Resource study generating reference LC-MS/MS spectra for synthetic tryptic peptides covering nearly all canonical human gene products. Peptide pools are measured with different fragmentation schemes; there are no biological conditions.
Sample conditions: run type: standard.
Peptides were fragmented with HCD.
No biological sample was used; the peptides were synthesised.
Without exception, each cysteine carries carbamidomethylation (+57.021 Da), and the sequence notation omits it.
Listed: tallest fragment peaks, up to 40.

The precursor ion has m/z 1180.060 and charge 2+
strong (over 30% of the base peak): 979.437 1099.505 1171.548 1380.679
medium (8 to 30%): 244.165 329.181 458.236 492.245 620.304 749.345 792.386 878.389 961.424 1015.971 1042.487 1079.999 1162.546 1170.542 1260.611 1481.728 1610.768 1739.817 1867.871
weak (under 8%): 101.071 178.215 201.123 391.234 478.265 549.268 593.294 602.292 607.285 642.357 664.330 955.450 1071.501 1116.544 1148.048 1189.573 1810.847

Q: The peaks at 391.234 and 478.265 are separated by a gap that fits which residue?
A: Gap 87.031: serine (S), residue mass 87.032.

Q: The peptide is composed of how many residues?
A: Residues: 23.

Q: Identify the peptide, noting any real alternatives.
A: SLQYGAEETPLAGSYGAADSFPK - confident

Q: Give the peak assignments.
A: immonium Q (101.071), b2+ (201.123), y2+ (244.165), b3+ (329.181), y3+ (391.234), y4+ (478.265), b4+ (492.245), b5+ (549.268), y5+ (593.294), b6-H2O+ (602.292), b6+ (620.304), y6+ (664.330), b7+ (749.345), y8+ (792.386), b8+ (878.389), y9+ (955.450), b9-H2O+ (961.424), b9+ (979.437), y20++ (1015.971), y10+ (1042.487), y21++ (1079.999), y11+ (1099.505), y12+ (1170.542), parent-NH3++ (1171.548), b11+ (1189.573), b12+ (1260.611), y14+ (1380.679), y15+ (1481.728), y16+ (1610.768), y17+ (1739.817), y18+ (1810.847), y19+ (1867.871)

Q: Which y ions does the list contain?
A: y2, y3, y4, y5, y6, y8, y9, y10, y11, y12, y14, y15, y16, y17, y18, y19, y20 and y21.

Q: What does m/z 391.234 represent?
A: mz=391.234; ion=y3+; description=the last 3 residues (FPK), charge 1+